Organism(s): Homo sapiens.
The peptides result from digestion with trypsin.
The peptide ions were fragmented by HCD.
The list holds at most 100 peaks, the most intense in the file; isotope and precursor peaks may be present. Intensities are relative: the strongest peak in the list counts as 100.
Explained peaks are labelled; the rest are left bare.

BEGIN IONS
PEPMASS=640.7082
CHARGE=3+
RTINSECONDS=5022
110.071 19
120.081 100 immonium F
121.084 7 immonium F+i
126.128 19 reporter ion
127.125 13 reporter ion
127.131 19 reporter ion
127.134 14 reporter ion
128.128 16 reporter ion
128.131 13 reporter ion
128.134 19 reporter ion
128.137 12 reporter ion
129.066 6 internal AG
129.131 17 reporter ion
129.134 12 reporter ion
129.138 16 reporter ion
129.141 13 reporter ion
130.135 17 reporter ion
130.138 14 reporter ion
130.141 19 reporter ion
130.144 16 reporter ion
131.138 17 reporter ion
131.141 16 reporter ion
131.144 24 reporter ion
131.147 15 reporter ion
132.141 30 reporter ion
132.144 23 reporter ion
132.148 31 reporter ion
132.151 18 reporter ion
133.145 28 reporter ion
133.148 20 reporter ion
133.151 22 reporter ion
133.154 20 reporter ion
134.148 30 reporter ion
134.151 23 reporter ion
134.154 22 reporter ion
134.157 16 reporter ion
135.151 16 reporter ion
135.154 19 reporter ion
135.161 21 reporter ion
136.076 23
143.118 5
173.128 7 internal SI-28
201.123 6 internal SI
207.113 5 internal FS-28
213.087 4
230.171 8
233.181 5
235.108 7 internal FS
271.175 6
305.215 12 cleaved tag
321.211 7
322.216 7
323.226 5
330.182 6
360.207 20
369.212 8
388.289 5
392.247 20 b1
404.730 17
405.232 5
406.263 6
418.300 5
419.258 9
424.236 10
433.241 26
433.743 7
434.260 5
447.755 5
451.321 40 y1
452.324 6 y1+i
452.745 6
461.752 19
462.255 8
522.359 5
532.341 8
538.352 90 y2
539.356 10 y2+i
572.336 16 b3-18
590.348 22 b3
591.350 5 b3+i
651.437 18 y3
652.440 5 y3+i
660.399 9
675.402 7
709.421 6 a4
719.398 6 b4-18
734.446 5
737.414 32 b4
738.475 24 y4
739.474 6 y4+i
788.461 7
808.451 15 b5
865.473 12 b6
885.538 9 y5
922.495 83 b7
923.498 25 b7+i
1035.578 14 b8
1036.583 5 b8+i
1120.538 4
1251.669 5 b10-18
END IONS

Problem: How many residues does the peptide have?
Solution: 13 residues.

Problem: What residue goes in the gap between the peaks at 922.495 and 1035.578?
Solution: The distance between the peaks is 113.083, which fits the residue mass of leucine or isoleucine (L/I), 113.084.

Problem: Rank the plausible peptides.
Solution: (tmtpro)-SPTFAGGLFSISK(tmtpro) (0.99)

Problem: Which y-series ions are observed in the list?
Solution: y1, y2, y3, y4 and y5.

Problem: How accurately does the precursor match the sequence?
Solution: Theoretical m/z = 640.7077, thus error = +0.7 ppm.

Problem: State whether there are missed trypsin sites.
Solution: Count: 0.

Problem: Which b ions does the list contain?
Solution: b1, b3, b4, b5, b6, b7 and b8.